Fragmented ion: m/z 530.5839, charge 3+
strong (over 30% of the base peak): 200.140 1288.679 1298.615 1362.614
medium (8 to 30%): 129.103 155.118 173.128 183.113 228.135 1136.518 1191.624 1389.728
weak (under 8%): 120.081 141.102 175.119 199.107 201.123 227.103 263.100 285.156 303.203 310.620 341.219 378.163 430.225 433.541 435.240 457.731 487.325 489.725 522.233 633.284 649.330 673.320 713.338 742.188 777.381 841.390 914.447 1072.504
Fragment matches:
m/z 175.119: y1+
m/z 199.107: PE-CO internal
m/z 200.140: a2+
m/z 227.103: PE internal
m/z 228.135: b2+
m/z 435.240: y3+
m/z 457.731: y7-CH4SO++
m/z 489.725: y7++
m/z 522.233: PEGTH internal
m/z 633.284: y10++
m/z 649.330: y5-CH4SO+
m/z 841.390: y6+
m/z 914.447: y7-CH4SO+
m/z 1136.518: y9+
m/z 1298.615: y11-CH4SO+
m/z 1362.614: y11+
ID: NIPEGTHQYDLM[Oxidation]R 99%
PTMs: oxidation on M12 | Molecular formula: C67H104N20O23S | Precursor error: -0.3 ppm | Cleavages seen: 7 of 12 | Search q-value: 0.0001

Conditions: Organisms in this study: Spodoptera frugiperda and Trichoplusia ni. Conditions of this sample: strain: High Five; material: cells; extract: tryptic peptides, high pH reversed-phase prefractionated; method: MaxQuant Andromeda peak list, HCD FTMS. enzyme=trypsin. Processing: isotope clusters collapsed and converted to charge 1; other peaks left as measured.